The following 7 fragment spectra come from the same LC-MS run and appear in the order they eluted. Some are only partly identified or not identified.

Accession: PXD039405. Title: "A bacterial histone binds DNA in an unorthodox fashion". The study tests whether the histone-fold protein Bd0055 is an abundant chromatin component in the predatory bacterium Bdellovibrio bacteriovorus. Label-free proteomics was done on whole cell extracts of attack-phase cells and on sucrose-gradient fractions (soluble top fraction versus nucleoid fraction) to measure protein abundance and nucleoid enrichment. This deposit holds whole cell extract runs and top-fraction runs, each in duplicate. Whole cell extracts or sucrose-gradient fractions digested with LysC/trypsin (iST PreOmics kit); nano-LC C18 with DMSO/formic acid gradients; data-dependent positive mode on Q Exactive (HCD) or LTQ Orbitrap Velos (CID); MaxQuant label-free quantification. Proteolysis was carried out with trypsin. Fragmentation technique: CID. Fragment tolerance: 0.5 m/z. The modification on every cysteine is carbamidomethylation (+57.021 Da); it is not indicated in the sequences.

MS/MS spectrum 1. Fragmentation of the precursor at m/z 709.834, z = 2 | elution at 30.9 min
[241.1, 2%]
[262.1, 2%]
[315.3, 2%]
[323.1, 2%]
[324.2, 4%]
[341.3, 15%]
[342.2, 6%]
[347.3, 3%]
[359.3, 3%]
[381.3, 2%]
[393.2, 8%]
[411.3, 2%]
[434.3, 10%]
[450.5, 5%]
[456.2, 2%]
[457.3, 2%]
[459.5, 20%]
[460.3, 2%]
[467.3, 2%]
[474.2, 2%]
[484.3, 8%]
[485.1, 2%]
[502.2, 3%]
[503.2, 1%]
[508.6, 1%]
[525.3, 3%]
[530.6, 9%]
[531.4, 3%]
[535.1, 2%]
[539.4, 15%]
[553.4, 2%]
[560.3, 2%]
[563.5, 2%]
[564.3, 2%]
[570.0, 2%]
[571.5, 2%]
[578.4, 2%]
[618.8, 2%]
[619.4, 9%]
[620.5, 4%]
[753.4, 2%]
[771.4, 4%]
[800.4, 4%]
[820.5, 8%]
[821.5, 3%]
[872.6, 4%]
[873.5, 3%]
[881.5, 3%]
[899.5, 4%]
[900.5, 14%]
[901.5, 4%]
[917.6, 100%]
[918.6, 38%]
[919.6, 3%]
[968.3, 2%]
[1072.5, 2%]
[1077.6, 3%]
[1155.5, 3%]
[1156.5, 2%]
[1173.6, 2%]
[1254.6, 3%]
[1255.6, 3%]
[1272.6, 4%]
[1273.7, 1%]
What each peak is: none
Top candidate: no reliable match

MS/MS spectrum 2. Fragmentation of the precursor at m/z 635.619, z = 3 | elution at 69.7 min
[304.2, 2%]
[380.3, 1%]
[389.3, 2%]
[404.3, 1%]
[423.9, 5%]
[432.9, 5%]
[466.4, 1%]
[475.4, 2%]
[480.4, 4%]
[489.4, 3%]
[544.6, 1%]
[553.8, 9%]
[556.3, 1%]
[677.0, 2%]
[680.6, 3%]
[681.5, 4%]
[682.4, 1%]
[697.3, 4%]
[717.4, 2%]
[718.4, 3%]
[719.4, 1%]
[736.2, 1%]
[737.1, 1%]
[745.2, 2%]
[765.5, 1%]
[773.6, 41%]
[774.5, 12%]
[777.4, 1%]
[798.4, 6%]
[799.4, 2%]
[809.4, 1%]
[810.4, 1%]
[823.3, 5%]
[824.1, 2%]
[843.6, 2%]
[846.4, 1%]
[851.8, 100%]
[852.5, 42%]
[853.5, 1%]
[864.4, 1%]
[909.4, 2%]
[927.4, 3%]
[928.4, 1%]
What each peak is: none
Top candidate: no reliable match

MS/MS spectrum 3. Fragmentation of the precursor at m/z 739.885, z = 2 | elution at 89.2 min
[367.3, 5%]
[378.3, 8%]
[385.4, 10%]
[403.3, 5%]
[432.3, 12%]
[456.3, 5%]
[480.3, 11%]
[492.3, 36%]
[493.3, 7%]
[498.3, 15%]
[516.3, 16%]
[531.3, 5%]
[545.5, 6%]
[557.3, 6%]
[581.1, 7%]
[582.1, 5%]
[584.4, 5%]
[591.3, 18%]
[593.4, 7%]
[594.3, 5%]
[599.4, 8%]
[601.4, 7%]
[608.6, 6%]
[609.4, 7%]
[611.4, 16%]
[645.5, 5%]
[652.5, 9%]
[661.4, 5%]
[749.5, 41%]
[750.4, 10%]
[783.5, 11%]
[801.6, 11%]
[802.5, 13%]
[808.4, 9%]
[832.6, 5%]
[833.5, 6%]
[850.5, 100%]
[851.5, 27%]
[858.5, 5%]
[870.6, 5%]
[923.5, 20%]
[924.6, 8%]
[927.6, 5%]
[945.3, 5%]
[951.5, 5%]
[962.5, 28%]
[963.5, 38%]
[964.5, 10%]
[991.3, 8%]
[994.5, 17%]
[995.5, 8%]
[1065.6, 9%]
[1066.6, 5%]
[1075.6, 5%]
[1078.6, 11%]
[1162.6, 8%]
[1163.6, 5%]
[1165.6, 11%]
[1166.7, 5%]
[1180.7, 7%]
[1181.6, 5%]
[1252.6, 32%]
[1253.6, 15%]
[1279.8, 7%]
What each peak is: none
Top candidate: not identified

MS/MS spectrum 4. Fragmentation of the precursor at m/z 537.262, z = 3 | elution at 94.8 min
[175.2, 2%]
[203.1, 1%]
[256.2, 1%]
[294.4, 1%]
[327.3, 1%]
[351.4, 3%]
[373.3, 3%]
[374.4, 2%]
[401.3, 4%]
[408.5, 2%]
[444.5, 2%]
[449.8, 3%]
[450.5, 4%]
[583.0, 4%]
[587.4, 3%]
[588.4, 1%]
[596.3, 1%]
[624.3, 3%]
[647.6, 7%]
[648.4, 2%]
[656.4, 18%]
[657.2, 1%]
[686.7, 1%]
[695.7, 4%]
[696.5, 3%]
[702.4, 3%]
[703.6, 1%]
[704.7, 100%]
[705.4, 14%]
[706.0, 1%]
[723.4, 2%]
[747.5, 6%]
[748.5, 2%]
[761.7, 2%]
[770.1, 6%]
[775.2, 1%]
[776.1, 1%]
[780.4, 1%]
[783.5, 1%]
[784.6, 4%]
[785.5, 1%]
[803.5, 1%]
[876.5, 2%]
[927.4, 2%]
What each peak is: none
Top candidate: no reliable match

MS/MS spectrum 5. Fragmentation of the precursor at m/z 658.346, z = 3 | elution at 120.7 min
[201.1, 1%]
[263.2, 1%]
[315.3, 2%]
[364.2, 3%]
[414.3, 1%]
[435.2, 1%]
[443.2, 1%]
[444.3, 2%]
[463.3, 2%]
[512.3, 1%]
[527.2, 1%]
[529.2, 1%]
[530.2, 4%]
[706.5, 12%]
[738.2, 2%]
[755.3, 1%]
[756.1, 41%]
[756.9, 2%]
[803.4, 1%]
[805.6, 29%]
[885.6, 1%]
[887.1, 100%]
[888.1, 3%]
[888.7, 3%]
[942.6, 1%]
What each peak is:
* 364.2 = b3+
* 706.5 = y11++
* 756.1 = y12++
* 805.6 = y13++
* 887.1 = y14++
Top candidate: AEYVVNDALLYWNFKK
Assignment confidence: 0.90
Theoretical neutral mass: 1972.0094 Da

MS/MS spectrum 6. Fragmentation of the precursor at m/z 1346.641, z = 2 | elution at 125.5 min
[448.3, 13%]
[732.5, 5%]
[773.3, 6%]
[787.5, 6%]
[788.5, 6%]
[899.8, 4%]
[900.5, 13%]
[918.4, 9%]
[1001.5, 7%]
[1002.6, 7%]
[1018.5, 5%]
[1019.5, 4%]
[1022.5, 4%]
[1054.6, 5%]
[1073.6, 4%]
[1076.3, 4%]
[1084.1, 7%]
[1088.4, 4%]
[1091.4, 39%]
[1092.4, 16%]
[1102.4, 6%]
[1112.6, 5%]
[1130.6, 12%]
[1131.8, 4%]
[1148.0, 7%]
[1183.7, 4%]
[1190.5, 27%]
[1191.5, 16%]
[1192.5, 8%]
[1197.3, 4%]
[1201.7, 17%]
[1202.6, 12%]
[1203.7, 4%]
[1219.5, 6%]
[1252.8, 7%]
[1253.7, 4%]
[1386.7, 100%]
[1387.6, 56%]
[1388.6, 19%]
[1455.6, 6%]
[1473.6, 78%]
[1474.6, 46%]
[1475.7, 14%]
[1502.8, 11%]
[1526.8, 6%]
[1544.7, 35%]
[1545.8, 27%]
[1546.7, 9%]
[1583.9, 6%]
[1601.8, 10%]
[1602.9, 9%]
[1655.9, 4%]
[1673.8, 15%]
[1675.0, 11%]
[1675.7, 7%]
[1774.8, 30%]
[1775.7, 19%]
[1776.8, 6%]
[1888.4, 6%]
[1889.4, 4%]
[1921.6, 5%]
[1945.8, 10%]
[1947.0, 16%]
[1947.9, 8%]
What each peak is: none
Top candidate: not identified

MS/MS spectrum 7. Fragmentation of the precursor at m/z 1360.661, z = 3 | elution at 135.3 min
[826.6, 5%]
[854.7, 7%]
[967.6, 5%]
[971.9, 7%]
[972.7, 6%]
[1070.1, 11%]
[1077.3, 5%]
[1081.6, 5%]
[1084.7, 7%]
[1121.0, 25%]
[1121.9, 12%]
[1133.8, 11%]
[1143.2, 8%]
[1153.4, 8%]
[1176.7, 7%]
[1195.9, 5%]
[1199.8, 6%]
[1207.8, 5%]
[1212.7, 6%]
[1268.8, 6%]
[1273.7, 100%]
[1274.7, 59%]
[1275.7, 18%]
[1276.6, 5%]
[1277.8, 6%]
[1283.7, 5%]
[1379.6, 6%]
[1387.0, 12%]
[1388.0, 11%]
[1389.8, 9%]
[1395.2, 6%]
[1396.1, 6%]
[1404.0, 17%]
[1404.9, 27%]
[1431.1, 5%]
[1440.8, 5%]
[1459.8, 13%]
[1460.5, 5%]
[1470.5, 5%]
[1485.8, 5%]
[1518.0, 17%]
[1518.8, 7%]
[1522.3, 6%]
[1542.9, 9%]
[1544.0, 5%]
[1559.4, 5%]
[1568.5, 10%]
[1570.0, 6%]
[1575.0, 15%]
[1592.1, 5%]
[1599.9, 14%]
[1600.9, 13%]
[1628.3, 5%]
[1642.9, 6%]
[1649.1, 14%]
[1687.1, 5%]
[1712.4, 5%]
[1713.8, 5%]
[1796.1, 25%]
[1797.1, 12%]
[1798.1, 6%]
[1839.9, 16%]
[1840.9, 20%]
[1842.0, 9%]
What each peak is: none
Top candidate: no peptide assigned